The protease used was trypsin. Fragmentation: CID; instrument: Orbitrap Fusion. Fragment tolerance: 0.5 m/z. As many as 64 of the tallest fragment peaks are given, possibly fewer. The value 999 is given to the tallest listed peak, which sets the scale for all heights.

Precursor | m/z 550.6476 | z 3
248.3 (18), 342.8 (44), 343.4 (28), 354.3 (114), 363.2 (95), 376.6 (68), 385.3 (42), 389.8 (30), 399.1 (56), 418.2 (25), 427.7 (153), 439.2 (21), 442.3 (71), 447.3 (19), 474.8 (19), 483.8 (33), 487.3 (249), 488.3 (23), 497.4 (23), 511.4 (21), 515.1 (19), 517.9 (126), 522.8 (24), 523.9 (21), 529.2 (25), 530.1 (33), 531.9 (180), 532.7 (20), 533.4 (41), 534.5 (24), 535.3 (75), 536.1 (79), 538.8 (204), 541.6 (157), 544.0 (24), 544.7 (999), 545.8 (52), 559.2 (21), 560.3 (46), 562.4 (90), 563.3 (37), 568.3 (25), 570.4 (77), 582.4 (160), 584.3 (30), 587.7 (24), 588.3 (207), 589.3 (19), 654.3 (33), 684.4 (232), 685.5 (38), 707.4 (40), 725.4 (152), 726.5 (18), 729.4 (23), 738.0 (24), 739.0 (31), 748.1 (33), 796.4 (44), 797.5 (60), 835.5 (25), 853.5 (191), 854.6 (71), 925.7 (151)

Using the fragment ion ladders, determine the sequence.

The neutral mass is 1648.921 Da for the 3+ precursor at m/z 550.6476.

y series | from C-terminus | start H2O + H+ (19.018):
y? 487.3: +468.3 = a stretch of undetermined residues
y? 588.3: +101.0 = T
y? 725.4: +137.1 = H
y? 796.4: +71.0 = A
y? 853.5: +57.1 = G
End of the y ladder to MH+: 796.4 = a stretch of undetermined residues

b ladder from the N-terminus, baseline proton = 1.007:
b1 343.4: +342.4 = L/I with the terminal +229.16
b2 442.3: +98.9 = V
b3 570.4: +128.1 = Q
b4 684.4: +114.0 = N
b5 797.5: +113.1 = L/I
b? 925.7: +128.2 = a gap, perhaps Q, or A + G

So far the sequence reads [TMT6plex]-LVQNLGAHT<gap 468.3>, with masses in place of the unread parts. L = Leu or Ile.

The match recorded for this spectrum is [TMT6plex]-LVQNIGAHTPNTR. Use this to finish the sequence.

468.3: PNTR, 468.244 by calculation
The peptide's calculated mass is 1648.921 Da.

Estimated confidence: firm
Interpreted peaks:
- precursor-H2O+++, 544.7
- y4+, 487.3
- b4+, 684.4
- y5+, 588.3
- y8+, 853.5
- b8++ or y10-H2O++, 531.9
- b9++, 582.4
- b6++ or y8++, 427.7
- y6+, 725.4
- b7+, 925.7
- y6-H2O++, 354.3
- y6++, 363.2
- b3+, 570.4
- b2+, 442.3
- b5+, 797.5
- y7+, 796.4
- b4+ isotope, 685.5
- y9++, 483.8
- y12++, 654.3
- b1+, 343.4
- y4+ isotope, 488.3
- y5+ isotope, 589.3
- y6+ isotope, 726.5